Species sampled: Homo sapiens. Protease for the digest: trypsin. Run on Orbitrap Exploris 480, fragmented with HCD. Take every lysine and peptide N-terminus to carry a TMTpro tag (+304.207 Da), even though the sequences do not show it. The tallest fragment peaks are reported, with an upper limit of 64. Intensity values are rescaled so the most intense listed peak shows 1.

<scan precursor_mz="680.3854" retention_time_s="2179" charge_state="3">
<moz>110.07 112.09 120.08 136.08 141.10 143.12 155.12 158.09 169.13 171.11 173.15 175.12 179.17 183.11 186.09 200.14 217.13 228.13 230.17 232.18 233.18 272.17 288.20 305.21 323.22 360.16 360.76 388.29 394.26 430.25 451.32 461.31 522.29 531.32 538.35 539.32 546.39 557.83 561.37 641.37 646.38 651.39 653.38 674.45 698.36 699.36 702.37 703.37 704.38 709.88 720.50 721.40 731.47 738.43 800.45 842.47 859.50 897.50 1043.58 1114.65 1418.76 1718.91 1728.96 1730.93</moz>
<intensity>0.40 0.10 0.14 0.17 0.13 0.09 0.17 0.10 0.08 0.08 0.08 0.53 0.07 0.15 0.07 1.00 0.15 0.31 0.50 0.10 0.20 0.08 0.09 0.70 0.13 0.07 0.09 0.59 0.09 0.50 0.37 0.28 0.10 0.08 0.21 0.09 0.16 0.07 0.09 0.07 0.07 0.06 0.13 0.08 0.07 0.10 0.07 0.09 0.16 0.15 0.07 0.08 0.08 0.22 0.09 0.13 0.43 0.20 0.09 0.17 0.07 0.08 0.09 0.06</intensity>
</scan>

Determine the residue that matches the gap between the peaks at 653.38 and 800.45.
The two peaks differ by 147.07; this matches phenylalanine (F), residue mass 147.07.

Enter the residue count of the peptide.
Peptide length = 13 residues.

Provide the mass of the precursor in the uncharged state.
The value is 2038.134 Da, the product of (m/z − 1.00728) and 3.

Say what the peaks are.
y1 +K	451.32
y2 +S	538.35
y3 +D	653.38
y4 +F	800.45
y5 +P	897.50
b5	859.50
b5^2	430.25
b7 +PS	1043.58
b7^2	522.29
b2-NH3	531.32
b5-NH3	842.47
int(PFD)	360.16
imm R-NH3	112.09
imm F	120.08
cleaved tag	305.21

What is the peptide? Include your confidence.
SRPVDPSVPFDSK (0.99)

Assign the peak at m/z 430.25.
mz=430.25; ion=b5^2; description=the first 5 residues (SRPVD), charge 2+

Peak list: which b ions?
b5 and b7.

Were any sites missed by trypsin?
Missed cleavages: none.

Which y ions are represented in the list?
y1, y2, y3, y4 and y5.